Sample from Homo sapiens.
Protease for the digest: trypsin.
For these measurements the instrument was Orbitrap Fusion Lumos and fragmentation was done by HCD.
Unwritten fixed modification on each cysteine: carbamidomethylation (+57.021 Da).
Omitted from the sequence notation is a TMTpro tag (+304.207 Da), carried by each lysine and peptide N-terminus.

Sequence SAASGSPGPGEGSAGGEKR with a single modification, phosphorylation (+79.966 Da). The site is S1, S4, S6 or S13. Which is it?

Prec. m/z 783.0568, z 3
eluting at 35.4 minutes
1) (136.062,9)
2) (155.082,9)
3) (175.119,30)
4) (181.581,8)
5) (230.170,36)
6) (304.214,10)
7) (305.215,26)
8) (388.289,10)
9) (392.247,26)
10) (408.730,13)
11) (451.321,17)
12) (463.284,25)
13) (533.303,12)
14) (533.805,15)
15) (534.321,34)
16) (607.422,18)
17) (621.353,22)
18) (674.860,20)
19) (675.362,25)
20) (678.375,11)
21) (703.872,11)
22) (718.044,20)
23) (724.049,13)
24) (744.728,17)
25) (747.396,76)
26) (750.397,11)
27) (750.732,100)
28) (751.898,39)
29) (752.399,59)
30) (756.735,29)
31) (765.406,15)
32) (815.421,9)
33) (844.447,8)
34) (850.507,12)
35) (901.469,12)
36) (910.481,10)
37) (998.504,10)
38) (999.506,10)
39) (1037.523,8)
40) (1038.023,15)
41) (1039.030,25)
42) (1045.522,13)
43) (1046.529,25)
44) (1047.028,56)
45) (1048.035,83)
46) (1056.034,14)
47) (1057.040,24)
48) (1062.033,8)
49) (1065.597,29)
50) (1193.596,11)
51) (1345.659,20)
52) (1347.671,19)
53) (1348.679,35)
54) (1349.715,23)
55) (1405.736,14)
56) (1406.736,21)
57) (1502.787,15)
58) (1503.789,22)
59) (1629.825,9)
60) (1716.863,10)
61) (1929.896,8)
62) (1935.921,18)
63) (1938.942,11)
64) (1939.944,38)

The ion evidence from b4 at 621.353 and b5 at 678.375 matches a modified S6 and not a modification on S4. What is seen for b1 at 392.247, b2 at 463.284 and b3 at 534.321 fits S6 and does not fit S1. The modification must be on S6, not on S13, to fit y11^2 at 674.860, y13^2 at 751.898 and y8 at 1065.597. Assigned site S6: SAASGS[Phospho]PGPGEGSAGGEKR.

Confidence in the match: 99%
Matched peaks:
m/z 175.119: y1
m/z 607.422: y2
m/z 304.214: y2^2
m/z 850.507: y5
m/z 1065.597: y8
m/z 533.303: y8^2
m/z 674.860: y11^2
m/z 1405.736: y12
m/z 1502.787: y13
m/z 751.898: y13^2
m/z 392.247: b1
m/z 463.284: b2
m/z 534.321: b3
m/z 621.353: b4
m/z 678.375: b5
m/z 747.396: b6-98
m/z 844.447: b7-98
m/z 901.469: b8-98
m/z 750.397: prec-98^3
m/z 305.215: whole tag
m/z 533.805: y8^2 M+1
m/z 675.362: y11^2 M+1
m/z 752.399: y13^2 M+1
m/z 1406.736: y12 M+1
m/z 1503.789: y13 M+1